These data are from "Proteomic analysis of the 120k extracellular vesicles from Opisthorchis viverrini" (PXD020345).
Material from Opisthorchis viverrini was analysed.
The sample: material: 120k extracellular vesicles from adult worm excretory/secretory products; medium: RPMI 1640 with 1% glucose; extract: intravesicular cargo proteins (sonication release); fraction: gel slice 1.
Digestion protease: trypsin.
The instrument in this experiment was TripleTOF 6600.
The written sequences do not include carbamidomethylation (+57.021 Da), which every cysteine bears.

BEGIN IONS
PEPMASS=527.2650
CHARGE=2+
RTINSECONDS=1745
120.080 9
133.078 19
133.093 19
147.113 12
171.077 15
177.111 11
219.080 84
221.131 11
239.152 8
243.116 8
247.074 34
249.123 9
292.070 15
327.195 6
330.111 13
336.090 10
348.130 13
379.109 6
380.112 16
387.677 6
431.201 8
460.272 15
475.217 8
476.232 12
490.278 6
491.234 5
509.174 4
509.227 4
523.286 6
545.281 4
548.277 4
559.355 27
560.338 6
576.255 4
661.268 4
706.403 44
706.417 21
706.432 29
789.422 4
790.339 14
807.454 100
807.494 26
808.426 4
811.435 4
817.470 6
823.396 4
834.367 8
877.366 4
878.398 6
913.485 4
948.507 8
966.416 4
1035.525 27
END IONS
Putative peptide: DMTFVEALK, probability 99%
Mods: none
Monoisotopic mass: 1052.5212 Da
Matched intensity: 47%
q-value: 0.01
Precursor neutral mass: 1052.515 Da
Order taken from the database: D1-M2, E6-L8
Fragment annotation: immonium F (120.080), y1+ (147.113), a2+ (219.080), TF-CO internal (221.131), b2+ (247.074), TF internal (249.123), b3-H2O+ (330.111), b3+ (348.130), y4+ (460.272), y5+ (559.355), b5-H2O+ (576.255), y6+ (706.417), y7-H2O+ (789.422), y7+ (807.454)